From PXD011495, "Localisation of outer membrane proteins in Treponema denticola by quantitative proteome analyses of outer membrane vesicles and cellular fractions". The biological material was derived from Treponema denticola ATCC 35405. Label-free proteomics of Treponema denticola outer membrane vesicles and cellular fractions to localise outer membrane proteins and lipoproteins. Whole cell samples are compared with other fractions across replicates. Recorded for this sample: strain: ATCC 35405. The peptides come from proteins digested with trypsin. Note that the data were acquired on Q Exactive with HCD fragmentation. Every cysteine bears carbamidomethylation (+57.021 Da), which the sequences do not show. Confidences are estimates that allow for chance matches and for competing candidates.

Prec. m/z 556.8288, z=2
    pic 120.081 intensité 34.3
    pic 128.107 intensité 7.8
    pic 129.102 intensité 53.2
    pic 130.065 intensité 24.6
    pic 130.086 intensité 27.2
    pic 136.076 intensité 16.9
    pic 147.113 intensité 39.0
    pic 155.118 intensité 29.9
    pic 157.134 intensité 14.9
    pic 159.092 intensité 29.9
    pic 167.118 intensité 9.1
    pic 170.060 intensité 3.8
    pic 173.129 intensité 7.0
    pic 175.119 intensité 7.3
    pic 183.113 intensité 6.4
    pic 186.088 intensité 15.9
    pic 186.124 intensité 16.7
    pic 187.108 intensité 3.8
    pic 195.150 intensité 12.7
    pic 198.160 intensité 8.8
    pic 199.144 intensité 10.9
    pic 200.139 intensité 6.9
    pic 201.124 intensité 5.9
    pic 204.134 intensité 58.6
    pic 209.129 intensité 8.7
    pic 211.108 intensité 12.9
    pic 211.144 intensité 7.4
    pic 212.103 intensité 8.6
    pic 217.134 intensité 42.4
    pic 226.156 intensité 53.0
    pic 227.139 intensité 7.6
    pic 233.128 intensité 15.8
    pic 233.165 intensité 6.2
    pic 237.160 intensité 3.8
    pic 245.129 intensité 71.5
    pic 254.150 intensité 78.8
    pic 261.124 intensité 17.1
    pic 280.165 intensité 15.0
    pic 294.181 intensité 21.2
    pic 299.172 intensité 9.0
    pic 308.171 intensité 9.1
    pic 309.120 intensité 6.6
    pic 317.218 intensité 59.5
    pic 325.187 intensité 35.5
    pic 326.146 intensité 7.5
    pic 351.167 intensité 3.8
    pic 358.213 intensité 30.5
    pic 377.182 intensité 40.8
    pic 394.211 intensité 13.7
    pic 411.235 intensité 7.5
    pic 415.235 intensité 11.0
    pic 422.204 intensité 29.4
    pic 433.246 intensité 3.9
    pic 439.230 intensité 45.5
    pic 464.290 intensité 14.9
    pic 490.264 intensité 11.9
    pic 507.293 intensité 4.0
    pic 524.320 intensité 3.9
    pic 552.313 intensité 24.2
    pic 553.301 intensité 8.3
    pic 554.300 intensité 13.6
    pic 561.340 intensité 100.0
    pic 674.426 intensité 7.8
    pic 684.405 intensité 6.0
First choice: [+26.0157]-INANIPFLGK
Probability: 0.90
Mods: an acetaldehyde adduct on the N-terminus
Theoretical neutral mass: 1111.6390 Da
Matched intensity: 66%
Cleavages seen: 8 of 9
Protein match: ABC transporter, periplasmic substrate-binding protein (TDE_0386, Q73QQ7)
Position in protein: 197-206
Annotation:
- y5, 561.340
- b2, 254.150
- internal-PF, 245.129
- y3, 317.218
- y2, 204.134
- y1-H2O, 129.102
- a2, 226.156
- b4, 439.230
- internal-PF-CO, 217.134
- y1, 147.113
- b3, 325.187
- imm F, 120.081
- internal-IPF, 358.213
- b4-NH3, 422.204
- y1-NH3, 130.086
- b5, 552.313
- y2-H2O, 186.124
- internal-NA, 186.088
- y4, 464.290
- internal-PFLG, 415.235
- internal-ANI, 299.172
- y6, 674.426
- a4, 411.235
- internal-IP, 211.144
- a5, 524.320
- y2-NH3, 187.108